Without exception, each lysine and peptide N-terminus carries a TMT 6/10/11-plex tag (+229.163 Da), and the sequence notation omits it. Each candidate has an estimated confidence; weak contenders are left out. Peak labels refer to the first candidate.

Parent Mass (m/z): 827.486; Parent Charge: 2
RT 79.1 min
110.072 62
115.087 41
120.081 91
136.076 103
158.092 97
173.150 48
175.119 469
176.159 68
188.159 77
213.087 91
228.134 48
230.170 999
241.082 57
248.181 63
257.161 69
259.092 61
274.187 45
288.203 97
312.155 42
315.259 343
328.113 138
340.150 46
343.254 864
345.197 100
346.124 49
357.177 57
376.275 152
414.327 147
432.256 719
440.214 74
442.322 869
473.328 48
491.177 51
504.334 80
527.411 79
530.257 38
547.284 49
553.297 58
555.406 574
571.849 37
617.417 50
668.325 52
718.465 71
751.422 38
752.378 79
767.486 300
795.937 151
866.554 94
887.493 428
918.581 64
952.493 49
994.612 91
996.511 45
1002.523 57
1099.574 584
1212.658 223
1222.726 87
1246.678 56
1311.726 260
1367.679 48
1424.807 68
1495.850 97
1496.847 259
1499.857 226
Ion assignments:
ion	m/z
y1 +R	175.119
y2 +V	274.187
y4 +AS	432.256
y5 +D	547.284
y8 +VQL	887.493
y9 +D	1002.523
y10 +P	1099.574
y11 +L	1212.658
y12 +V	1311.726
b1 +L	343.254
b2 +V	442.322
b3 +L	555.406
b5 +PD	767.486
b6 +V	866.554
b7 +Q	994.612
b9 +LD	1222.726
y1-NH3	158.092
y2-NH3	257.161
y5-NH3	530.257
a1	315.259
a2	414.327
a3	527.411
internal-PD	213.087
internal-VQ	228.134
internal-PDV	312.155
internal-QLD	357.177
internal-PDVQ	440.214
internal-PDVQL	553.297
internal-PDVQLD	668.325
whole tag	230.170
Proposed peptide: LVLPDVQLDASVR
Conf.: secure
Also possible: nothing close
Calculated monoisotopic mass: 1652.9664 Da
Cleavages seen: 11 of 12
Protein's organism: Equus caballus
Observed mass: 1652.957 Da
Residues whose order the peaks leave open: A10-S11

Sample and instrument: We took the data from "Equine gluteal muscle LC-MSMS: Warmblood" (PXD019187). Source species: Equus caballus. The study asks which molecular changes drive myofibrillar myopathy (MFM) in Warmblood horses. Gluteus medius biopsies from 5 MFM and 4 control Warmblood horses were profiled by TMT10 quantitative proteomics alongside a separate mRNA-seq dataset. Recorded for this sample: strain: Warmblood; material: gluteus medius muscle; mixed groups: myofibrillar myopathy and control horses in one TMT10 set; extract: RIPA buffer protein extract, tryptic peptides. Peptides were generated by digestion with trypsin. Which instrument? Q Exactive HF.